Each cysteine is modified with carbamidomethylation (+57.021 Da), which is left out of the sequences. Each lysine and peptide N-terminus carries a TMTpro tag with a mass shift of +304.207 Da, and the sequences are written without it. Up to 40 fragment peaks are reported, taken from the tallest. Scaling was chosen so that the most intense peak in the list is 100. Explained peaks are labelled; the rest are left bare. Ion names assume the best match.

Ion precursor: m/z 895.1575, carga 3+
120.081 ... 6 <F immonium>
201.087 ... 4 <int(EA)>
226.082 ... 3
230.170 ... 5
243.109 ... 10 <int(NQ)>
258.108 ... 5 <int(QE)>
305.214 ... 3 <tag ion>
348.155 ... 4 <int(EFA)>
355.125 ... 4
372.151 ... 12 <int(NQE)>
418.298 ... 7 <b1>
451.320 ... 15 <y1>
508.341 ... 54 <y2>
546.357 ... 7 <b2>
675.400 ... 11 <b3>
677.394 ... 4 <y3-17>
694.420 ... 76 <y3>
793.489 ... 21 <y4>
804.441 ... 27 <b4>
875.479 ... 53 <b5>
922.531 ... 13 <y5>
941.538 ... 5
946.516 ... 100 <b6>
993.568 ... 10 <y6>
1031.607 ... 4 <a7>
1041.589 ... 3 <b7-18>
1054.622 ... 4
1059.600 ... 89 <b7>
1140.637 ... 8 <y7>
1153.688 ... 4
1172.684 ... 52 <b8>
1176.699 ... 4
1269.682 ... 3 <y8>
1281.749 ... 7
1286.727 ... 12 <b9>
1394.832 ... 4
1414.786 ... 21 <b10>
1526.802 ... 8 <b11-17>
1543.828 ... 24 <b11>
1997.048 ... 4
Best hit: LQEEAALINQEFAEVWGK, high, 99%
Chemical formula: C110[13C]14H193N25[15N]4O36; Calculated mass: 2682.4514 Da; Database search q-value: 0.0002; Source protein: Angiotensin-converting enzyme (Ace, P47820); Protein positions: 88-105; Precursor neutral mass: 2682.451 Da

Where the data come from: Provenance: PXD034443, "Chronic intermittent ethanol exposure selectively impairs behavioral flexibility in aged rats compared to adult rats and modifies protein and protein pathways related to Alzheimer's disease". This one is from Rattus norvegicus. Digestion enzyme: trypsin. Instrument of acquisition: Q Exactive HF.